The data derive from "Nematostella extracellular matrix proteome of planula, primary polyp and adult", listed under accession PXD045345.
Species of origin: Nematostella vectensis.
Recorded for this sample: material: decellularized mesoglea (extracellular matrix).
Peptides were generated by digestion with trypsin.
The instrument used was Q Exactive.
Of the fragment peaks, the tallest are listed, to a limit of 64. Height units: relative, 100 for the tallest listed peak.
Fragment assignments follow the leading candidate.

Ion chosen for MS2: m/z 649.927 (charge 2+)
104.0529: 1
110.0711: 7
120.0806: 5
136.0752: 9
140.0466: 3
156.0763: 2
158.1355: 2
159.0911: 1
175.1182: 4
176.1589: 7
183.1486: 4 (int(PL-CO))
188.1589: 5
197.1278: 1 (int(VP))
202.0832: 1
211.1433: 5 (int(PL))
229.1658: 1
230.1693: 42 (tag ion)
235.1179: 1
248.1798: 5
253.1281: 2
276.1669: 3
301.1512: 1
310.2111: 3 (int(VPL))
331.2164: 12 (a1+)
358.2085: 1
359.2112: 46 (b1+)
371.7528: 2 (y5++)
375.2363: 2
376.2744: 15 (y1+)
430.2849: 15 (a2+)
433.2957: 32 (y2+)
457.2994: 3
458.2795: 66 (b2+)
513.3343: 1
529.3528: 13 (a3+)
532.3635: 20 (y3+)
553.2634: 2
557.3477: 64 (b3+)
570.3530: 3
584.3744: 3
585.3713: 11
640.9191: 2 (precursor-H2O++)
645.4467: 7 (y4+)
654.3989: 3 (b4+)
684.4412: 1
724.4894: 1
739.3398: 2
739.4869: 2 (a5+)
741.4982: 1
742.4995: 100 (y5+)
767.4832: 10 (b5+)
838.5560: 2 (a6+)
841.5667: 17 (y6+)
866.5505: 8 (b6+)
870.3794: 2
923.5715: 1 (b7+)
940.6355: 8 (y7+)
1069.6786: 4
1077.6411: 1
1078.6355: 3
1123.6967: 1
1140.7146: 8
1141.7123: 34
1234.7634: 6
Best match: (+229.16)-EVVPLVGK(+229.16), very strong
Mods: a TMT 6/10/11-plex tag on the N-terminus and a TMT 6/10/11-plex tag on K8
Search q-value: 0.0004